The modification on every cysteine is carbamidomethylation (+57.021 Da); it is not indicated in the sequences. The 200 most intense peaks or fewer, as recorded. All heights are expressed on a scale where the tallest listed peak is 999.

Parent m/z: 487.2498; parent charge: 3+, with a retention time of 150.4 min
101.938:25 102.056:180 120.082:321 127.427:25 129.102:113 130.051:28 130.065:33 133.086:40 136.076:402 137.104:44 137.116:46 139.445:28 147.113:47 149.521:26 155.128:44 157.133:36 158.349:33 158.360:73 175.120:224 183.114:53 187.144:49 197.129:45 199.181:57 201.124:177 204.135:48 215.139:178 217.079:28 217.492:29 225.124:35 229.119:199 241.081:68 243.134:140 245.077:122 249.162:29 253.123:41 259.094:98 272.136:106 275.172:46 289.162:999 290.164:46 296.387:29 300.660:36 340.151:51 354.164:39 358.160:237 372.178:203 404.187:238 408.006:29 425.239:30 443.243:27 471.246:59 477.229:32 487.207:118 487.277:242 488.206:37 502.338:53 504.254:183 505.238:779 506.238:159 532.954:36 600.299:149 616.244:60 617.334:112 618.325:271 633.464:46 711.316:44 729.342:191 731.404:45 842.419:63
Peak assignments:
175.120 → y(1) +R
289.162 → y(2) +N
404.187 → y(3) +N(+0.98)
505.238 → y(4) +T
253.123 → y(4)^2
618.325 → y(5) +L
731.404 → y(6) +L
229.119 → b(2) +LD
358.160 → b(3) +E
471.246 → b(4) +L
729.342 → b(6) +EE
842.419 → b(7) +L
272.136 → y(2)-NH3
300.660 → y(5)-H2O^2
340.151 → b(3)-H2O
711.316 → b(6)-H2O
201.124 → a(2)
187.144 → internal LT-CO
197.129 → internal LT-H2O
215.139 → internal LT
225.124 → internal EL-H2O
241.081 → internal EE-H2O
243.134 → internal EL
245.077 → internal DE
259.094 → internal EE
354.164 → internal ELE-H2O
372.178 → internal ELE
487.207 → internal DELE
102.056 → imm. E
290.164 → y(2)+i
488.206 → internal DELE+i
506.238 → y(4)+i
Putative peptide: LDELEELLTN(+0.98)NR
Est. probability: 99%
PTMs: deamidation on N10; Molecular formula: C61H102N16O25; Calculated mass: 1458.7202 Da; Error: +5.0 ppm; Share of listed intensity explained: 66%; Cleavages seen: 9 of 11; Taxon: Homo sapiens

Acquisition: Species: Homo sapiens. Proteolytic enzyme: trypsin. Fragmentation was carried out by HCD.